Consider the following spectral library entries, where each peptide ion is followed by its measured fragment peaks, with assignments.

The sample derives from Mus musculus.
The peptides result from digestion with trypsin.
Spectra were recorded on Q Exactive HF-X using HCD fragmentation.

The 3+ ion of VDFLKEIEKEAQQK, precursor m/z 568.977
120.081/100.00 (F immonium)
129.102/71.24 (y1-H2O+)
130.086/4.69 (y1-NH3+)
136.075/6.88
147.113/5.92 (y1+)
169.097/4.65
172.072/5.08
175.119/10.97
186.088/5.87
186.123/6.98
187.071/5.41
187.107/7.16 (a2+)
209.092/5.86
215.102/8.83 (b2+)
217.099/11.58
217.225/10.56
226.119/9.92
233.164/5.35
240.134/5.44
245.094/4.81
249.123/5.91
262.118/14.32
283.176/7.04
303.213/10.44
316.116/4.21
319.142/7.30
392.144/5.31
412.218/4.89
432.257/4.22
474.268/4.91 (y4+)
497.610/6.23 (y12+++)
497.944/6.94 (y12+++ M+1)
503.293/20.35
527.241/5.71
563.280/4.46
563.774/5.49
602.360/14.05
615.838/10.20 (y10++)
619.293/6.02
628.299/4.26
672.389/6.84 (y11++)
685.807/6.57
688.313/4.43
716.387/7.89
721.334/8.91
731.395/4.93 (y6+)
732.387/4.75 (b6+)
733.404/7.01
734.411/8.27
745.914/12.54 (y12++)
803.427/17.38 (y13++)
804.415/4.64
818.413/5.67
826.389/4.21
848.423/9.69
849.430/12.62
850.431/12.73
973.526/4.49 (y8+)
977.464/4.58
978.471/10.55
979.472/11.70
1102.569/4.36 (y9+)
1125.539/6.11
1126.530/6.37
How sure: firm, 98%

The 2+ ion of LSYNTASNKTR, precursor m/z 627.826
110.072/11.52
129.102/88.53
136.076/100.00 (Y immonium)
147.113/15.89
157.134/16.93
173.128/26.95 (a2+)
175.119/23.44 (y1+)
178.256/6.36
181.100/6.26
185.130/6.25
201.124/27.22 (b2+)
216.099/10.24 (int NT)
217.648/40.65
223.108/18.96
226.117/13.51
240.099/7.40
271.140/12.07
276.166/9.84 (y2+)
278.114/21.46 (int YN)
283.176/8.14
346.177/15.34 (b3-H2O+)
380.203/8.47 (y7-H2O++)
383.114/10.14
437.723/11.76 (y8-NH3++)
446.234/19.59 (y8++)
518.760/12.67 (y9-H2O++)
519.255/9.95 (y9-NH3++)
527.241/15.48
527.765/41.14 (y9++)
562.280/15.16 (y10-H2O++)
571.284/56.10 (y10++)
599.289/8.73
605.338/42.24 (y5+)
618.814/15.08 (prec-H2O++)
619.313/22.08 (prec-NH3++)
676.372/60.74 (y6+)
777.425/50.68 (y7+)
778.415/18.97
874.435/9.51 (y8-NH3+)
891.465/53.22 (y8+)
1054.507/18.05
1055.493/8.73
1069.496/9.36
1152.527/9.70
How sure: firm, 99%

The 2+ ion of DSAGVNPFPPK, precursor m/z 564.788
84.045/13.06
84.081/42.14 (K-NH3 immonium)
86.097/75.24
87.056/11.06 (N immonium)
88.040/7.62 (a1+)
101.071/14.20
102.055/13.28
104.053/9.32
110.071/30.69
120.081/52.39 (F immonium)
129.066/7.70
129.102/78.86 (y1-H2O+)
130.050/9.28
130.086/24.04 (y1-NH3+)
132.077/11.13
136.076/15.42
147.113/44.97 (y1+)
157.061/5.31
157.134/7.85
169.134/54.74
173.129/7.64
175.072/25.85 (a2+)
175.119/26.42
183.113/7.56
183.149/6.29
185.056/32.40 (b2-H2O+)
186.124/5.65
187.145/8.73
197.129/22.41
200.140/16.02
201.123/8.87
203.066/19.95 (b2+)
204.135/5.46
215.139/7.62
218.151/19.91
226.082/6.85
227.102/5.94
228.134/7.24 (int AGV)
233.132/5.15
243.109/16.05
244.166/26.37 (y2+)
256.093/23.35 (b3-H2O+)
301.189/7.56
302.797/6.59
312.178/10.39
313.117/6.00 (b4-H2O+)
326.171/5.91
331.125/17.92 (b4+)
341.172/6.32
341.218/100.00 (y3+)
374.236/6.62
425.262/5.93
467.257/5.34
496.299/14.34
585.340/18.04 (y5+)
595.364/6.63
630.356/6.26
668.819/6.62
678.331/5.24
699.381/18.97 (y6+)
706.393/8.37
855.469/19.80 (y8+)
926.503/11.73 (y9+)
932.497/23.58
How sure: firm, 99%

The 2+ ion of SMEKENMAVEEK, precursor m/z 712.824
102.055/5.37 (E immonium)
110.071/12.85
129.092/6.74
129.102/100.00 (y1-H2O+)
130.086/18.33 (y1-NH3+)
139.086/4.10
143.081/30.64
147.112/28.78 (y1+)
175.119/3.78
186.123/5.12
191.085/43.70 (a2+)
209.091/4.43
216.097/4.24
217.665/5.45
217.683/5.00
217.703/6.08
219.079/28.71 (b2+)
222.125/3.51
226.118/10.17
240.134/35.23
258.145/36.52 (y2-H2O+)
276.154/29.05 (y2+)
283.176/8.75
317.125/3.86 (int NMA)
340.372/3.69
348.120/8.96 (b3+)
387.186/25.46 (y3-H2O+)
394.205/3.47
405.196/20.94 (y3+)
406.590/3.81
412.219/5.26
416.194/3.83 (int NMAV)
504.263/15.97 (y4+)
527.243/10.50
530.753/4.54 (y9-NH3++)
539.269/18.63 (y9++)
575.300/14.28 (y5+)
587.259/5.48 (b5-H2O+)
594.777/13.76 (y10-H2O++)
603.788/10.71 (y10++)
605.256/10.53 (b5+)
648.317/5.43
669.309/9.01 (y11++)
673.331/5.49
680.858/9.74
695.321/6.13
703.827/10.38 (prec-H2O++)
704.315/14.20 (prec-NH3++)
706.345/14.37 (y6+)
707.327/4.24
719.302/4.78 (b6+)
802.371/7.63 (y7-H2O+)
820.377/18.18 (y7+)
826.401/5.82
850.333/8.71 (b7+)
921.370/12.32 (b8+)
931.409/7.95 (y8-H2O+)
949.429/41.92 (y8+)
980.389/6.40
1020.441/7.40 (b9+)
1077.518/20.02 (y9+)
1078.508/6.60
1149.472/8.69 (b10+)
1206.578/15.34 (y10+)
How sure: firm, 99%

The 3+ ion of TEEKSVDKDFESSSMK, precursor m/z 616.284
129.102/100.00 (y1-H2O+)
130.086/23.54 (y1-NH3+)
140.070/14.39
147.113/38.30 (y1+)
159.112/10.94
168.066/12.69
175.072/7.79 (int SS)
175.118/10.37
185.092/7.89
187.022/13.04
203.103/76.67 (a2+)
204.049/38.08
218.005/7.55
218.030/12.25
226.118/12.57
231.098/68.21 (b2+)
235.107/10.14
240.134/35.35 (int EK-H2O)
244.129/13.86 (int DK)
244.164/16.76
258.144/9.70 (int EK)
278.152/14.82 (y2+)
287.150/18.25
304.176/18.33
309.191/14.11
360.140/9.57 (b3+)
365.183/9.89 (y3+)
452.216/15.37 (y4+)
516.748/18.40 (b9++)
518.266/8.14
529.747/13.65 (y9++)
533.913/9.38
539.249/45.23 (y5+)
568.660/13.34
575.264/10.67 (b5+)
576.283/9.08
576.925/8.22
585.322/7.50
587.256/11.94 (y10++)
601.268/12.46
607.805/7.72
610.281/21.62 (prec-H2O+++)
668.294/37.07 (y6+)
669.285/9.83
680.307/37.60 (y12++)
687.359/9.96
734.325/8.19
744.356/30.20 (y13++)
744.848/20.65
747.353/9.68
789.362/20.07 (b7+)
799.879/20.69 (y14-H2O++)
808.876/40.53 (y14++)
815.360/50.39 (y7+)
873.402/11.58 (y15++)
929.530/32.80
930.376/50.08 (y8+)
959.544/9.33
987.539/15.08
1035.514/7.52
1058.484/8.35 (y9+)
1094.528/7.86
1173.501/16.74 (y10+)
1359.596/7.70 (y12+)
How sure: firm, 99%